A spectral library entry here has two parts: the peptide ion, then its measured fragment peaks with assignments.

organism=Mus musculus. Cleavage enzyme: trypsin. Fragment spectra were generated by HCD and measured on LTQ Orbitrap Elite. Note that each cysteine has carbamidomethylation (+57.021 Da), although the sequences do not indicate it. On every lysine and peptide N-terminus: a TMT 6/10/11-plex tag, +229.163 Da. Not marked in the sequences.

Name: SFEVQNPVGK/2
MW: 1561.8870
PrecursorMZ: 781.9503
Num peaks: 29
106.341 5
118.080 6
120.081 7 F immonium
168.609 7
178.201 49
178.221 100
209.048 11
213.563 13
217.230 13
230.170 84 intact tag
238.484 12
268.006 7
376.277 33 y1
433.296 15 y2
464.272 14 b2
593.315 40 b3
629.422 32 y4
692.384 16 b4
709.386 12
767.938 12
820.437 18 b5
890.264 14
1011.246 12
1066.727 17
1163.811 12
1209.804 13
1229.596 12
1466.636 13
1557.260 14
Estimated confidence: near certain